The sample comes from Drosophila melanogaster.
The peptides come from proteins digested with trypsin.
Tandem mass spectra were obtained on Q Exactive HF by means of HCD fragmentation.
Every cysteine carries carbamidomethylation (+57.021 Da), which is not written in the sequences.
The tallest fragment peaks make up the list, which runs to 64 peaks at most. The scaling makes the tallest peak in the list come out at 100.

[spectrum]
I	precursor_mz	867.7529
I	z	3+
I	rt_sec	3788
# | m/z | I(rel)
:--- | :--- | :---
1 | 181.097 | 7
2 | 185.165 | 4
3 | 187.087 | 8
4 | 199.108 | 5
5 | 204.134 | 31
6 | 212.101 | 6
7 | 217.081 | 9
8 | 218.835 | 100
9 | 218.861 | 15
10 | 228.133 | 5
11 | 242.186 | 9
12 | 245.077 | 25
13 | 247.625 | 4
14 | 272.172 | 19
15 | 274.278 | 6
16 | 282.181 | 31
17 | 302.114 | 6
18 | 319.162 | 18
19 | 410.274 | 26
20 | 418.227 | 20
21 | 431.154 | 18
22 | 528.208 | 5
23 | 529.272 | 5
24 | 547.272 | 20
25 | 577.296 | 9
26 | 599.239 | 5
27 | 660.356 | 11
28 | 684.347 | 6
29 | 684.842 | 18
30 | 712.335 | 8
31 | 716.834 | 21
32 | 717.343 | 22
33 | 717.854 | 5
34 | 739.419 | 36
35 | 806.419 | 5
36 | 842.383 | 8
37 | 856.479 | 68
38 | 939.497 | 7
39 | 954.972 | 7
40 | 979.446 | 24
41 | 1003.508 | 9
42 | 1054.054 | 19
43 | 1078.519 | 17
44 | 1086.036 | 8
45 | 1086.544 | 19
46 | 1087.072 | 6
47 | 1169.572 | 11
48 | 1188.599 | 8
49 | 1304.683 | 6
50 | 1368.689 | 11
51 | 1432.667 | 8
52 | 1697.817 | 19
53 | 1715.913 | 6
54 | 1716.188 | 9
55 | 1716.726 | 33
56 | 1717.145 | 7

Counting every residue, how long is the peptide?
23 residues in total.

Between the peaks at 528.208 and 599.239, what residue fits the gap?
The separation is 71.031, consistent with alanine (A) at residue mass 71.037.

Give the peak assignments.
204.134 (y2), 319.162 (y3), 418.227 (y4), 547.272 (y5), 660.356 (y6), 856.479 (y8), 1003.508 (y9), 1188.599 (y11), 1432.667 (y13), 716.834 (y13++), 1086.036 (y20++), 245.077 (b2), 431.154 (b3), 528.208 (b4), 599.239 (b5), 712.335 (b6), 1169.572 (b10), 529.272 (y5-H2O), 1368.689 (y13-CH4SO), 684.842 (y13-CH4SO++), 1697.817 (y16-CH4SO), 1054.054 (y20-CH4SO++), 217.081 (a2), 282.181 (internal PAL), 302.114 (internal PM[Oxidation]G), 410.274 (internal PALK), 1086.544 (y20++ 13C)

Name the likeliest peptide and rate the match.
DEWPALKPTMPM[Oxidation]GQM[Oxidation]PVLEVDGK - 0.98